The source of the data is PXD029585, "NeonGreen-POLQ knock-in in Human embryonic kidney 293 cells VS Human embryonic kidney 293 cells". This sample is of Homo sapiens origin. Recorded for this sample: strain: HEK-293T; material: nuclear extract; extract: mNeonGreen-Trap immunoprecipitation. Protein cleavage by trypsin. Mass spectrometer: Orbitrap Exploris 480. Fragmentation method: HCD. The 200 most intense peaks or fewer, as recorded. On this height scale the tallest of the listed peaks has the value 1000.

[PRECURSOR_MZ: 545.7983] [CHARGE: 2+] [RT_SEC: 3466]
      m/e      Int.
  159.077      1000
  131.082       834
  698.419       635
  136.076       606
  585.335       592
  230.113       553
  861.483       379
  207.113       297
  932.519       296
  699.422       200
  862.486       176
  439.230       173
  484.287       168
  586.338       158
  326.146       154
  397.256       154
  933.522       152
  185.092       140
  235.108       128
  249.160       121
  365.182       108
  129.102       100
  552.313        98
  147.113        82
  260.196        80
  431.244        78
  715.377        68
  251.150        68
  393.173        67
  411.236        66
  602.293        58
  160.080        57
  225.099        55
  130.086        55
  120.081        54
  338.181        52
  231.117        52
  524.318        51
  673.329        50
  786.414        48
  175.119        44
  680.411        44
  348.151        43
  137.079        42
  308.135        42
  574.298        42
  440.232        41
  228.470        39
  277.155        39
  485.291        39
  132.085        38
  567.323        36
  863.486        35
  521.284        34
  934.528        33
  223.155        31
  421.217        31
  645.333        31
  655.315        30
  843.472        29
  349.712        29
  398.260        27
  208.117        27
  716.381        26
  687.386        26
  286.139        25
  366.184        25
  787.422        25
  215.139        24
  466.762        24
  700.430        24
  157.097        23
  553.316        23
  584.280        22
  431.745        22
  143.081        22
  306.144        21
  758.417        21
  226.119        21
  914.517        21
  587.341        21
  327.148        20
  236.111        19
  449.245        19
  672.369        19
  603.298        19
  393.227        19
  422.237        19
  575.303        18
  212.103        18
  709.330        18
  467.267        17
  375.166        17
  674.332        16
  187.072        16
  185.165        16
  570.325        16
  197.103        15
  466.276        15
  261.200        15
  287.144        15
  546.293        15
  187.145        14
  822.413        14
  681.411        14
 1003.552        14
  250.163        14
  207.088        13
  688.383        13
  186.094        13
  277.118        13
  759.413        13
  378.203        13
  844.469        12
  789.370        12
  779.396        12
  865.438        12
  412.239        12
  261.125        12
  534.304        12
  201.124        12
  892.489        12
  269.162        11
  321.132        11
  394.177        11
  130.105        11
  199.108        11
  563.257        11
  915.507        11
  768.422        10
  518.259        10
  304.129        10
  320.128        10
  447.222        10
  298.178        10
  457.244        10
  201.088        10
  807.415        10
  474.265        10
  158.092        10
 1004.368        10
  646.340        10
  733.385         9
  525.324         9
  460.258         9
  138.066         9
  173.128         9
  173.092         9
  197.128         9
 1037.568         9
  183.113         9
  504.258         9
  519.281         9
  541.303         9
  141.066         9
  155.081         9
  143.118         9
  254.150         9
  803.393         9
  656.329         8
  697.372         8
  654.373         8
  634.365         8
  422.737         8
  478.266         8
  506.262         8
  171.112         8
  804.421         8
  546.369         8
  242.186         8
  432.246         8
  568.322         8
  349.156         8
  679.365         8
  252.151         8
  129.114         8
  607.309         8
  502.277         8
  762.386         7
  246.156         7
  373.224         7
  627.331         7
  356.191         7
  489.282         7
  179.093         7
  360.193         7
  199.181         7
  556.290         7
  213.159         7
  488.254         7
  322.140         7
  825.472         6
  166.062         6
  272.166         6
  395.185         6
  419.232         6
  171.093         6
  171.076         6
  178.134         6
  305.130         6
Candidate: SAAYITSHLK
Confidence: near certain, 99%
Protein: Vascular endothelial zinc finger 1 (VEZF1, Q14119)
Protein positions: 297-306
Species: Homo sapiens
Cleavage: one end was not made by the enzyme
Ion assignments:
147.113 y1+
260.196 y2+
397.256 y3+
484.287 y4+
585.335 y5+
698.419 y6+
349.712 y6++
861.483 y7+
431.244 y7++
932.519 y8+
466.762 y8++
1003.552 y9+
502.277 y9++
159.077 b2+
230.113 b3+
393.173 b4+
506.262 b5+
607.309 b6+
129.102 y1-H2O+
130.086 y1-NH3+
242.186 y2-H2O+
466.276 y4-H2O+
567.323 y5-H2O+
680.411 y6-H2O+
843.472 y7-H2O+
422.237 y7-H2O++
141.066 b2-H2O+
212.103 b3-H2O+
375.166 b4-H2O+
488.254 b5-H2O+
131.082 a2+
365.182 a4+
478.266 a5+
143.081 int(AA)
187.145 int(IT-CO)
197.103 int(SH-CO)
197.128 int(IT-H2O)
207.088 int(SH-H2O)
207.113 int(AY-CO)
215.139 int(IT)
223.155 int(HL-CO)
225.099 int(SH)
235.108 int(AY)
249.160 int(YI-CO)
251.150 int(HL)
277.155 int(YI)
306.144 int(AAY)
308.135 int(TSH-H2O)
326.146 int(TSH)
338.181 int(SHL)
360.193 int(YIT-H2O)
378.203 int(YIT)
419.232 int(AAYI)
439.230 int(ITSH)
136.076 immonium Y
130.105 y1-H2O+ M+1
132.085 a2+ M+1
137.079 immonium Y M+1
160.080 b2+ M+1
208.117 int(AY-CO) M+1
231.117 b3+ M+1
236.111 int(AY) M+1
250.163 int(YI-CO) M+1
252.151 int(HL) M+1
261.200 y2+ M+1
327.148 int(TSH) M+1
366.184 a4+ M+1
394.177 b4+ M+1
398.260 y3+ M+1
422.737 y7-H2O++ M+1
431.745 y7++ M+1
432.246 y7++ M+2
440.232 int(ITSH) M+1
467.267 y8++ M+1
485.291 y4+ M+1
568.322 y5-H2O+ M+1
586.338 y5+ M+1
587.341 y5+ M+2
681.411 y6-H2O+ M+1
699.422 y6+ M+1
700.430 y6+ M+2
844.469 y7-H2O+ M+1
862.486 y7+ M+1
863.486 y7+ M+2
933.522 y8+ M+1
934.528 y8+ M+2